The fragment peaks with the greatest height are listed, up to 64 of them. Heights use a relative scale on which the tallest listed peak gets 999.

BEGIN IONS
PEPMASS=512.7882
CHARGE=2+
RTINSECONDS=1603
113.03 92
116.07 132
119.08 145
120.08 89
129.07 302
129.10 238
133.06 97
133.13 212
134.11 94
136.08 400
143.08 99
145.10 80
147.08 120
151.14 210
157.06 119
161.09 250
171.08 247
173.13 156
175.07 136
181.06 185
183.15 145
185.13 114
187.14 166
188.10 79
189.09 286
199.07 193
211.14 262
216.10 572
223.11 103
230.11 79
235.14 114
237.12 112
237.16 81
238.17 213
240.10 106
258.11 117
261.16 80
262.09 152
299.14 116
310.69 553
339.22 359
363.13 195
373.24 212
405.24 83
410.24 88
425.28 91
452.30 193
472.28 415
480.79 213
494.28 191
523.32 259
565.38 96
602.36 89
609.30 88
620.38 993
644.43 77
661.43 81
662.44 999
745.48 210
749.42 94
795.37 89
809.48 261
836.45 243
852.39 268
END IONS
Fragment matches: y1 +K[Label:2H(4)] (151.14), y2 +S (238.17), y3 +T (339.22), y4 +I (452.30), y5 +I (565.38), y6 +P (662.44), y7 +M[Oxidation] (809.48), y7(2+) (405.24), b2 +TN (216.10), b3 +M[Oxidation] (363.13), y1-H2O (133.13), y1-NH3 (134.11), y6-H2O (644.43), y7-CH4SO (745.48), y7-CH4SO(2+) (373.24), b2-NH3 (199.07), b3-CH4SO (299.14), a2 (188.10), precursor-CH4SO(2+) (480.79), int PIIT (425.28)
Top candidate: TNM[Oxidation]PIITSK[Label:2H(4)] (near certain)
Modifications: oxidation on M3 and a SILAC label on K9; Elemental formula: C43H73[2H]4N11O15S; Theoretical neutral mass: 1023.5572 Da; Mass error: +4.5 ppm; Bonds covered: 7 of 8; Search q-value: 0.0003; Source protein: tRNA-splicing endonuclease subunit Sen2 (TSEN2, Q8NCE0); Residues: 94-102; Measured neutral mass: 1023.562 Da; Stretches of unproven order: T1-N2

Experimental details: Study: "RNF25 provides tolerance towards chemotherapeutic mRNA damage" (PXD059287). Species of origin: Homo sapiens. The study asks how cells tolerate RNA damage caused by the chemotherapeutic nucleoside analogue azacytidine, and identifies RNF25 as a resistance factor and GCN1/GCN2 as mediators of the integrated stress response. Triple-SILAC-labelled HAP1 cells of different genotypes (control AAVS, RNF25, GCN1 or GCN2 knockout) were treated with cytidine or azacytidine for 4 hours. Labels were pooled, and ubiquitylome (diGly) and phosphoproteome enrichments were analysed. SILAC HAP1 lysates (RIPA, 500 mM NaCl, sonication) pooled 1:1:1, acetone precipitated, trypsin digested; diGly antibody or TiO2 enrichment, SCX fractionation, StageTips; nanoLC C18 55 cm, DDA top15 HCD on Orbitrap. The sample: strain: HAP1; material: cells; dose: 5 µM; time: 4 hours; extract: diGly (ubiquitin remnant) peptide enrichment. Peptides were produced with trypsin as the protease. Instrument = Q Exactive Plus; fragmentation = HCD.